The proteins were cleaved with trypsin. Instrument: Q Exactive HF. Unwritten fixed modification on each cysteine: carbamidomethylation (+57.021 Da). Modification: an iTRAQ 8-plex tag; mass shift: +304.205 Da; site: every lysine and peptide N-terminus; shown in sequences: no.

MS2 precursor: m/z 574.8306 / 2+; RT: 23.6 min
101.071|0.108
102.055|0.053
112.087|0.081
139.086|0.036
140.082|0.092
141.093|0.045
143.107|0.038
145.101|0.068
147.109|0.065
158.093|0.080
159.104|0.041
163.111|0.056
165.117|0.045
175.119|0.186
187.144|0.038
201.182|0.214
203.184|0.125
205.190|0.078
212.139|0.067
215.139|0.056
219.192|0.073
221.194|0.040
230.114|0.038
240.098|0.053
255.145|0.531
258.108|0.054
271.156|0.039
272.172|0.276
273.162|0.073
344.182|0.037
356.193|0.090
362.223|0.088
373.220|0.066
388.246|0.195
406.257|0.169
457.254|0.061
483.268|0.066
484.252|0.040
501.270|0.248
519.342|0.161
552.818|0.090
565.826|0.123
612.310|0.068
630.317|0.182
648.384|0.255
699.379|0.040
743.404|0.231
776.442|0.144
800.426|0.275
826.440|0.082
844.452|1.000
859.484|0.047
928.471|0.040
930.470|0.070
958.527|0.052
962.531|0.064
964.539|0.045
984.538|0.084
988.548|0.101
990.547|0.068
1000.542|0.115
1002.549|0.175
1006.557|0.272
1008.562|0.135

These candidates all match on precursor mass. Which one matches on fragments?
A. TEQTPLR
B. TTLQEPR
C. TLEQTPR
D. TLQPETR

TLEQTPR, candidate C. Matched b and y ions stand at 3 for A, 4 for B, 10 for C and 5 for D.

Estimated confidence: high, 99%
Ions assigned:
101.071: immonium Q
102.055: immonium E
112.087: immonium R-NH3
158.093: y1-NH3+
175.119: y1+
255.145: y2-NH3+
272.172: y2+
356.193: y3-NH3+
373.220: y3+
406.257: b1+
483.268: y4-H2O+
484.252: y4-NH3+
501.270: y4+
519.342: b2+
565.826: parent-H2O++
612.310: y5-H2O+
630.317: y5+
648.384: b3+
743.404: y6+
776.442: b4+
859.484: b5-H2O+